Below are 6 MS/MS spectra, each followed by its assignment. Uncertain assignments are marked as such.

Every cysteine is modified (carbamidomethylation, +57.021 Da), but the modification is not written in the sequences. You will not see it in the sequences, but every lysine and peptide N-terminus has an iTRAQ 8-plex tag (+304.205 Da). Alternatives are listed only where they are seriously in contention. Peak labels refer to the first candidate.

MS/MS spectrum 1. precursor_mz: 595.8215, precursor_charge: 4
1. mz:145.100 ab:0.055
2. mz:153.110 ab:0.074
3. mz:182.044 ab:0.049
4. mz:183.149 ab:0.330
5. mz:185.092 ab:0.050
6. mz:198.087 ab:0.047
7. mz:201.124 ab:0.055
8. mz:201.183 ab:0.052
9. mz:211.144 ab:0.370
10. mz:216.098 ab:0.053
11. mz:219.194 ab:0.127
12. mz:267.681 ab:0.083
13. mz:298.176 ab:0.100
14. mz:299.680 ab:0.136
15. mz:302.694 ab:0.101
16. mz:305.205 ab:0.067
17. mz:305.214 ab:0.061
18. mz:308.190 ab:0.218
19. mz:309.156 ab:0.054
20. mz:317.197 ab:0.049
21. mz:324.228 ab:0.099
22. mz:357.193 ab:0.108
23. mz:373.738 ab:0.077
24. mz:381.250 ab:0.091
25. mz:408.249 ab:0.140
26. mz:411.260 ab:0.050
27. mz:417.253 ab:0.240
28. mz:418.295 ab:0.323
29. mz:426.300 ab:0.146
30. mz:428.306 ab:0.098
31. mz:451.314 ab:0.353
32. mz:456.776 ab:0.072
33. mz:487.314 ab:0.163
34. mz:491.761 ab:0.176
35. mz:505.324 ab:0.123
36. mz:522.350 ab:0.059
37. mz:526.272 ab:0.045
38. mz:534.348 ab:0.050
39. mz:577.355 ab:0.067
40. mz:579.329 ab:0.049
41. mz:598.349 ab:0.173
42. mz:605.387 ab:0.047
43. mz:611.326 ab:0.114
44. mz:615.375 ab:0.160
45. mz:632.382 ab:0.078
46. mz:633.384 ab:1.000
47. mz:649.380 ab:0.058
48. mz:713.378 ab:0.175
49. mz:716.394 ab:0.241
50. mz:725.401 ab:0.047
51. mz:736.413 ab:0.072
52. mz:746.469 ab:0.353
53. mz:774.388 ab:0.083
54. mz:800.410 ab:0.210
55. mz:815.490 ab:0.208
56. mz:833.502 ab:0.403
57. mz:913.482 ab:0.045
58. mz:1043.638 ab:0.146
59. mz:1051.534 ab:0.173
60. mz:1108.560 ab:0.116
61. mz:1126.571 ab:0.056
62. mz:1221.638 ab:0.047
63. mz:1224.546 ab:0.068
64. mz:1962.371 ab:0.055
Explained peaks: {"y1 +K": 451.314, "y2 +M(+15.99)": 598.349, "y2²⁺": 299.680, "y3 +D": 713.378, "y3²⁺": 357.193, "y4 +S": 800.410, "y8": 1224.546, "y11²⁺ +PLL": 774.388, "b1 +L": 418.295, "b2 +S": 505.324, "b3 +Q": 633.384, "b4 +L": 746.469, "b5 +S": 833.502, "b7 +PL": 1043.638, "y2-CH4SO": 534.348, "y2-CH4SO²⁺": 267.681, "y3-CH4SO": 649.380, "y4-CH4SO": 736.413, "y6-H3PO4²⁺": 491.761, "y8-H3PO4": 1126.571, "y11-H3PO4²⁺": 725.401, "b2-H2O": 487.314, "b3-H2O": 615.375, "b5-H2O": 815.490, "a3": 605.387, "internal PL-CO": 183.149, "internal SP": 185.092, "internal SQ-H2O": 198.087, "internal LS": 201.124, "internal PL": 211.144, "internal SQ": 216.098, "internal LSP": 298.176, "internal PLL": 324.228, "internal PLLG": 381.250, "internal LSPL": 411.260, "intact tag": 305.214}
Candidate: LSQLSPLLGSS(+79.97)LSDM(+15.99)K
Reliability: fair, 75%
Not ruled out: LSQLSPLLGS(+79.97)SLSDM(+15.99)K (speculative, 25%)
Same sequence; the site is what is uncertain.

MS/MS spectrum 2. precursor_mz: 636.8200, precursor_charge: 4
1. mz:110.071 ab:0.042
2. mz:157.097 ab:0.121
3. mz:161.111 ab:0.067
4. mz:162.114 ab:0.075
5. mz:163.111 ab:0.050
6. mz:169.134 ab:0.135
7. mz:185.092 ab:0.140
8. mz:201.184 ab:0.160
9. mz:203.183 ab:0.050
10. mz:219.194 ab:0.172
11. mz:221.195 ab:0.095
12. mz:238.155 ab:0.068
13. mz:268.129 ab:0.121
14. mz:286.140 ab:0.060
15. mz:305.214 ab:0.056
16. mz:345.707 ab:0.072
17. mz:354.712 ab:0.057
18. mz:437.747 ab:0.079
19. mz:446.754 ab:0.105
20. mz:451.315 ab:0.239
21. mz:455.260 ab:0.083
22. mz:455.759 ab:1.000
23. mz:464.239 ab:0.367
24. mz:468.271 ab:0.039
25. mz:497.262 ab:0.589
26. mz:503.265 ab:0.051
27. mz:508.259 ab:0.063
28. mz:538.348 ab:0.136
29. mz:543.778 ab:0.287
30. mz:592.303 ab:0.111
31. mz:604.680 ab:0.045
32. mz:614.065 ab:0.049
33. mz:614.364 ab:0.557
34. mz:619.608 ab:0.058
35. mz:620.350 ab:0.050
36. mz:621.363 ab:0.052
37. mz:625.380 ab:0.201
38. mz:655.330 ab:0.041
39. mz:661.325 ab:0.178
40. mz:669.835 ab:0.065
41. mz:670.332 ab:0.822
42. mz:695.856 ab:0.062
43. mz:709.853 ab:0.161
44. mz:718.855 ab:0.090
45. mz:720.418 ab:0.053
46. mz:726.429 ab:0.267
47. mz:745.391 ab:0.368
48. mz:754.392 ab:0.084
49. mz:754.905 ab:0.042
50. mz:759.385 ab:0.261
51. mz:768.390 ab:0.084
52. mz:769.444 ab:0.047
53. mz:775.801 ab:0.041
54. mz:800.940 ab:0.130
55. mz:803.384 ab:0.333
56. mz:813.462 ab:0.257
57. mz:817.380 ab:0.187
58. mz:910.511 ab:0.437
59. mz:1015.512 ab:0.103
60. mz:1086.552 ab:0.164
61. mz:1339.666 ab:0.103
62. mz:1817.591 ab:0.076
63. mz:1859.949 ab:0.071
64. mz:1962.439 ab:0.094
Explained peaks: none
Candidate: none found

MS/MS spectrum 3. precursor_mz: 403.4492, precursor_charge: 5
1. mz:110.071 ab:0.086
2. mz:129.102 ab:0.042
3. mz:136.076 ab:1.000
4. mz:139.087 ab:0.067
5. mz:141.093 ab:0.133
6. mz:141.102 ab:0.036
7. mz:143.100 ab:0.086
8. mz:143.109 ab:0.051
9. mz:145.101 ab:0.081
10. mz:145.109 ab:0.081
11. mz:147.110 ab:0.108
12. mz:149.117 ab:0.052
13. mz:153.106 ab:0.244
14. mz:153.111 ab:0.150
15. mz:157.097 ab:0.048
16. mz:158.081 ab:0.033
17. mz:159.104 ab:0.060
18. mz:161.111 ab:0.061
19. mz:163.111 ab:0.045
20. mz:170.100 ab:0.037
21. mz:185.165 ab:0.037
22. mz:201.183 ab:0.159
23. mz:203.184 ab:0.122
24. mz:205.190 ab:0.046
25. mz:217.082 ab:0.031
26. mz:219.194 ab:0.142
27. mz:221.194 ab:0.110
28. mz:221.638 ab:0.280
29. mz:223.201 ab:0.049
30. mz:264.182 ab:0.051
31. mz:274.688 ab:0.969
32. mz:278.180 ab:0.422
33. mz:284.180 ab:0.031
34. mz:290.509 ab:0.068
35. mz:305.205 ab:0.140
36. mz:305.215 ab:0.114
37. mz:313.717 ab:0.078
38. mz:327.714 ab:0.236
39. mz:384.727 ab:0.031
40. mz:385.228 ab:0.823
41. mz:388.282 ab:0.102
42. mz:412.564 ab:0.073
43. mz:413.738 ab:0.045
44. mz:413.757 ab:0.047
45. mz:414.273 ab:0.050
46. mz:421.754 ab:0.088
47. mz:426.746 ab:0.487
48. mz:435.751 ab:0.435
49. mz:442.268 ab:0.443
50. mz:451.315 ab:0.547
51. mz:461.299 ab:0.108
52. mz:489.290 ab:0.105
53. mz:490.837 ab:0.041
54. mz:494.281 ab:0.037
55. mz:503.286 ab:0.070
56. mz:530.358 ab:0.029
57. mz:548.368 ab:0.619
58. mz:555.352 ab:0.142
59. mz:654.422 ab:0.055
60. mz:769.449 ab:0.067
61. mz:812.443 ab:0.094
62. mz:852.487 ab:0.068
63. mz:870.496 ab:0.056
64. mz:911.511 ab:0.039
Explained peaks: {"y1 +K": 451.315, "y2 +P": 548.368, "y2²⁺": 274.688, "y3²⁺ +K": 490.837, "b1 +H": 442.268, "b1²⁺": 221.638, "b2 +L": 555.352, "b2²⁺": 278.180, "b3 +V": 654.422, "b3²⁺": 327.714, "b4 +D": 769.449, "b4²⁺": 385.228, "b5 +T": 870.496, "b5²⁺": 435.751, "b7³⁺ +YK": 489.290, "y2-H2O": 530.358, "b5-H2O": 852.487, "b5-H2O²⁺": 426.746, "a1": 414.273, "internal DT": 217.082, "internal DTYK": 812.443, "H immonium": 110.071, "Y immonium": 136.076, "intact tag": 305.215}
Candidate: HLVDTYKPK
Reliability: firm, 99%
Modifications: only the fixed ones
Elemental formula: C72[13C]21H153N22[15N]3O23
Theoretical neutral mass: 2012.2187 Da
Mass error: -4.5 ppm
Cleavages seen: 8 of 8

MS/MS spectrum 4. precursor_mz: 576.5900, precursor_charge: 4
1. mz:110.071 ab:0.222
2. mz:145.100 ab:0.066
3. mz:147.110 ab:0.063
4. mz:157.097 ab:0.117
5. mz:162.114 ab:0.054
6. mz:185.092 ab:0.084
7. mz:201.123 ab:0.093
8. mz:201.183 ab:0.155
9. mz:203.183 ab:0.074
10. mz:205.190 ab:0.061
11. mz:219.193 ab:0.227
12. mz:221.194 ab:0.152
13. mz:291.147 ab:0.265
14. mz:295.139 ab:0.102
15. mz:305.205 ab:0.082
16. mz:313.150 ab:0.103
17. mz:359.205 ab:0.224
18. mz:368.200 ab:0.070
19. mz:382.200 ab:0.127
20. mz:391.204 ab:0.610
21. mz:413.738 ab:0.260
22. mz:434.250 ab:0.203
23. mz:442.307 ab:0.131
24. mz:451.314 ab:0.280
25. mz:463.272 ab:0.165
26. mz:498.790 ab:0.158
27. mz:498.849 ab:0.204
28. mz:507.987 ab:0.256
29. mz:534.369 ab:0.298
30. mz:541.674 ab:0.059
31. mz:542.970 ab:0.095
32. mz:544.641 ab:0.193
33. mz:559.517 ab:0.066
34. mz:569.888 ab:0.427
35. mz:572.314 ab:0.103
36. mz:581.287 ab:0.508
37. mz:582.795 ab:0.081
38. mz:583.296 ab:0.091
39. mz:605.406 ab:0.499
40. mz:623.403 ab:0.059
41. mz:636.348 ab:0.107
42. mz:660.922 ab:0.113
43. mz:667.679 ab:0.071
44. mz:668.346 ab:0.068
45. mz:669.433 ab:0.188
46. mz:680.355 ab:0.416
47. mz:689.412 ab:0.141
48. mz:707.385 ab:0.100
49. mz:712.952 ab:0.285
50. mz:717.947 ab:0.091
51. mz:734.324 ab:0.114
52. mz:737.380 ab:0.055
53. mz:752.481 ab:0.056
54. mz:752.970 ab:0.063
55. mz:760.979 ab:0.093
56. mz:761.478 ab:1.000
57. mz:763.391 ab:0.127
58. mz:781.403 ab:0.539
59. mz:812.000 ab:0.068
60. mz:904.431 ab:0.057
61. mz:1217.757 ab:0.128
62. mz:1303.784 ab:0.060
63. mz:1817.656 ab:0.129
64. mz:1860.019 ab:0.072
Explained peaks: {"y1 +K": 451.314, "y2²⁺ +K": 442.307, "y3²⁺ +L": 498.849, "y4²⁺ +A": 534.369, "y5²⁺ +A": 569.888, "y6²⁺ +A": 605.406, "y7²⁺ +Q": 669.433, "y8²⁺ +S": 712.952, "y9²⁺ +P": 761.478, "y9³⁺": 507.987, "y10²⁺ +T": 812.000, "y10³⁺": 541.674, "b1 +E": 434.250, "b2 +M(+15.99)": 581.287, "b3 +V": 680.355, "b4 +T": 781.403, "y7-NH3²⁺": 660.922, "y9-NH3²⁺": 752.970, "b4-H2O": 763.391, "internal PS-CO": 157.097, "internal PS": 185.092, "internal VT": 201.123, "internal PSQ-H2O": 295.139, "internal PSQ": 313.150}
Candidate: EM(+15.99)VTPSQAAALKK selected as M+1
Reliability: firm, 99%
Modifications: oxidation on M2
Elemental formula: C80[13C]21H176N25[15N]3O29S
Theoretical neutral mass: 2301.3494 Da
Cleavages seen: 12 of 12

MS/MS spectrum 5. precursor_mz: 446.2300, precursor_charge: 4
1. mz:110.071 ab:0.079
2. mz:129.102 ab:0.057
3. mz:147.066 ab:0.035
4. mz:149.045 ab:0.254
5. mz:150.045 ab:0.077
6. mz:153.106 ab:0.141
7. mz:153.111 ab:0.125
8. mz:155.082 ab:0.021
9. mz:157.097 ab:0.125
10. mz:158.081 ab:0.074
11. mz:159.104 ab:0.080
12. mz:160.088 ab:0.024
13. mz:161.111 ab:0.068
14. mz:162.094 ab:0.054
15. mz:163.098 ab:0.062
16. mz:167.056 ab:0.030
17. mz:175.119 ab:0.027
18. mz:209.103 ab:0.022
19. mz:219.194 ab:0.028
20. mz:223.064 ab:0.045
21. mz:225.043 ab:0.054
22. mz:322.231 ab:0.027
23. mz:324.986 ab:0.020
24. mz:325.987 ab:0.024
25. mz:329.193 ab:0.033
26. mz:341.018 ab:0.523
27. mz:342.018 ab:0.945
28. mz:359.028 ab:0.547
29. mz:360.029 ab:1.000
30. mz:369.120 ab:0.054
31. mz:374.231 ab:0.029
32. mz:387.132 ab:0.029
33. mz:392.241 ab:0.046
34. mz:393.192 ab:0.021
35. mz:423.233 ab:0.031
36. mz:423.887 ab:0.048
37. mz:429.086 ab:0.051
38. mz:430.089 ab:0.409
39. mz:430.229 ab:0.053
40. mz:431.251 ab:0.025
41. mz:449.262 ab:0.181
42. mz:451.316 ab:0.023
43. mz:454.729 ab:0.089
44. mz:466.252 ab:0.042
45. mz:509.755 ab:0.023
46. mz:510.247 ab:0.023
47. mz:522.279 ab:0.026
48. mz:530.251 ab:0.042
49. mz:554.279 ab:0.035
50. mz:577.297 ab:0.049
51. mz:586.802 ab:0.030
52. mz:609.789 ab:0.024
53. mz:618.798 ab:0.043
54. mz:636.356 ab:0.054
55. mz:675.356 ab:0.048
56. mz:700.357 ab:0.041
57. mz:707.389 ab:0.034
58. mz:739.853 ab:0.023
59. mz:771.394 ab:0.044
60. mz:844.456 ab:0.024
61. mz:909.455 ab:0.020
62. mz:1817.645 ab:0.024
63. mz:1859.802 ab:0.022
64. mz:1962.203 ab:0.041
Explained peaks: none
Candidate: unassigned

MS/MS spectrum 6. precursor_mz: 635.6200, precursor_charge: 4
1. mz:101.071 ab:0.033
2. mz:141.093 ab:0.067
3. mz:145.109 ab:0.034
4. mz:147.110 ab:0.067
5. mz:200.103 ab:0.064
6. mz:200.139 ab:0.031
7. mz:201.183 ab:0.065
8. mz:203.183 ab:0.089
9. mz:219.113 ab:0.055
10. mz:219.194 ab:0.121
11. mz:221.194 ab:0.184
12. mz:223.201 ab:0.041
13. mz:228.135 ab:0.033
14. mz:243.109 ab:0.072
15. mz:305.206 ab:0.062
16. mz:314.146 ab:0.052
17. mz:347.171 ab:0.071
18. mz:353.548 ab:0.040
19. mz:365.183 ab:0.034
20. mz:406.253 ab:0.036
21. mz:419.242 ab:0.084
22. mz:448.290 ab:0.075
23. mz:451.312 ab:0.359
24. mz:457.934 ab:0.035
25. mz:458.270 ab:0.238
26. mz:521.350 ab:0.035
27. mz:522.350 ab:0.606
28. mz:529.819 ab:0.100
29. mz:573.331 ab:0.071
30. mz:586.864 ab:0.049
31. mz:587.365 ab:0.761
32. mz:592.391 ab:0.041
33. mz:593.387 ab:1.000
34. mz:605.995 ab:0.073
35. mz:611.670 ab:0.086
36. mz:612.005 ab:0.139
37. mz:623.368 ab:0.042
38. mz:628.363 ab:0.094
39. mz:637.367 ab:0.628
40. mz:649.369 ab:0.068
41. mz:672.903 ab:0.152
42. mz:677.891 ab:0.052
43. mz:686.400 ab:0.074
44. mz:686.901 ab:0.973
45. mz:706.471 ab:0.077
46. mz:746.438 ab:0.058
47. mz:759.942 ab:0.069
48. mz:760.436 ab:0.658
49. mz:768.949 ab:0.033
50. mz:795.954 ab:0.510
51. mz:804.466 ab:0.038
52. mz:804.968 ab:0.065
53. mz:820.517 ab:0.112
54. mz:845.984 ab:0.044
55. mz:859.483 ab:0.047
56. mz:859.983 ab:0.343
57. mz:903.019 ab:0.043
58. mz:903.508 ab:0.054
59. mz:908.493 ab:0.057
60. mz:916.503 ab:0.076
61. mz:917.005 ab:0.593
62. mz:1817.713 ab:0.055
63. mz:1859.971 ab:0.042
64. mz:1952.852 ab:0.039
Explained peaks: {"y1 +K": 451.312, "y2 +A": 522.350, "y3 +A": 593.387, "y4 +I": 706.471, "y5 +N": 820.517, "b1 +T": 406.253, "b3²⁺ +GK": 448.290, "b4²⁺ +Y": 529.819, "b5²⁺ +S": 573.331, "b6²⁺ +Q": 637.367, "b7²⁺ +V": 686.901, "b8²⁺ +F": 760.436, "b9²⁺ +A": 795.954, "b10²⁺ +Q": 859.983, "b11²⁺ +N": 917.005, "b6-H2O²⁺": 628.363, "b7-H2O²⁺": 677.891, "b11-NH3²⁺": 908.493, "internal AQ": 200.103, "internal QV-CO": 200.139, "internal FA": 219.113, "internal QV": 228.135, "internal QN": 243.109, "internal AQN": 314.146, "internal FAQ": 347.171, "Q immonium": 101.071, "intact tag": 305.206}
Candidate: TGKYSQVFAQNIAAK selected as M+1
Reliability: good, 95%
Modifications: only the fixed ones
Elemental formula: C94[13C]21H188N29[15N]3O31
Theoretical neutral mass: 2537.4734 Da
Cleavages seen: 13 of 14

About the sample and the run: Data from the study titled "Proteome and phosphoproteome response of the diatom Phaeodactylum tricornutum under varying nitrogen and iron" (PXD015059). The sample was obtained from Phaeodactylum tricornutum. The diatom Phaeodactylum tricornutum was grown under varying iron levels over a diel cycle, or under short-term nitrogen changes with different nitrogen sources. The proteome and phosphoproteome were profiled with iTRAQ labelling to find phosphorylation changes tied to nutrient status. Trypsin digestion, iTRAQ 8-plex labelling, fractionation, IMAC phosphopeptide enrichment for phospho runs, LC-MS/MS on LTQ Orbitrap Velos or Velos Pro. Instrument | LTQ Orbitrap Velos.